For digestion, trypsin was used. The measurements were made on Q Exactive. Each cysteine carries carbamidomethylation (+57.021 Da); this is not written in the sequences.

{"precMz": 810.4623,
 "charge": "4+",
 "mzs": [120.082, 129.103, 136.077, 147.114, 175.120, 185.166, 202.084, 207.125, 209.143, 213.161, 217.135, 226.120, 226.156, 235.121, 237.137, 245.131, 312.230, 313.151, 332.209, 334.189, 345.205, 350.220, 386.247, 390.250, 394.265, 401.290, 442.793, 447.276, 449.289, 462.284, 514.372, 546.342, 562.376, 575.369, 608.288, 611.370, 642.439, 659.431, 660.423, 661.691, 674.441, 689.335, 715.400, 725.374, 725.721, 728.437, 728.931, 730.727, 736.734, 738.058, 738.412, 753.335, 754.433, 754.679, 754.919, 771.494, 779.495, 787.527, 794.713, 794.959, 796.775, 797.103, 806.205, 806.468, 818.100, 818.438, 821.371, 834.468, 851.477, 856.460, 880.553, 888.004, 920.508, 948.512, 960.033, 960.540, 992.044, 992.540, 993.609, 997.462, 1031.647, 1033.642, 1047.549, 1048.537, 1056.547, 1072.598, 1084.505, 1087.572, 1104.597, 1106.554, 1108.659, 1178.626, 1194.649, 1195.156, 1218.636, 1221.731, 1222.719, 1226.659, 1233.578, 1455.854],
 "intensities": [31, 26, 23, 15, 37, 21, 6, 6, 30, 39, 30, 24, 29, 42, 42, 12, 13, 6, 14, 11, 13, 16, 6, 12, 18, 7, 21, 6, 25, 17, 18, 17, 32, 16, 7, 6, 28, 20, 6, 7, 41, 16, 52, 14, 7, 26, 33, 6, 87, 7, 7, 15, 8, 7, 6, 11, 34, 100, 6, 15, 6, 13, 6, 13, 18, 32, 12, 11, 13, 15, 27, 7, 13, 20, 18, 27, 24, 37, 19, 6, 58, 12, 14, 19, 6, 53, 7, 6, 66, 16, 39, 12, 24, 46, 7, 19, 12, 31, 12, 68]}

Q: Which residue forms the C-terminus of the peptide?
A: Arginine, i.e. R.

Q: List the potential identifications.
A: KPHVLVIPFPQSGHM[Oxidation]VPHLDLTHQILLR (99%)

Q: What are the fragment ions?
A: 120.08 = imm(F), 175.12 = y1, 185.17 = internal-VL-CO, 207.13 = internal-PH-CO, 209.14 = internal-HV-CO, 213.16 = internal-VL, 217.14 = internal-PF-CO, 226.12 = internal-PQ, 226.16 = b2, 235.12 = internal-PH, 237.14 = internal-HV, 245.13 = internal-PF, 312.23 = internal-VLV, 313.15 = internal-PQS, 334.19 = internal-PHV, 345.21 = b3-H2O, 350.22 = internal-HVL, 390.25 = y6 2+, 394.27 = b7 2+, 401.29 = y3, 442.79 = b8 2+, 447.28 = internal-PHVL, 449.29 = internal-HVLV, 462.28 = b4, 514.37 = y4, 546.34 = internal-PHVLV, 575.37 = b5, 611.37 = y10 2+, 642.44 = y5, 659.43 = internal-PHVLVI, 661.69 = y17 3+, 674.44 = b6, 728.44 = y12 2+, 736.73 = y19 3+, 779.50 = y6, 787.53 = b7, 806.21 = p-NH3 4+, 818.10 = y21 3+, 818.44 = y21 3+ 13C, 851.48 = y14 2+, 880.55 = y7, 948.51 = y16 2+, 992.04 = y17 2+, 992.54 = y17 2+ 13C, 993.61 = y8, 1031.65 = b9, 1047.55 = y18-NH3 2+, 1072.60 = y19-CH4SO 2+, 1104.60 = y19 2+, 1108.66 = y9, 1221.73 = y10, 1226.66 = y21 2+, 1455.85 = y12

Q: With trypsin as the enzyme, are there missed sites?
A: None were missed.

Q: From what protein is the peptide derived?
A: Flavonol 7-O-rhamnosyltransferase (UGT89C1, Q9LNE6), residues 8 to 35; number of other genes with the same peptide: 2.

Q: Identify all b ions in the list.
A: b2, b4, b5, b6, b7, b8 and b9.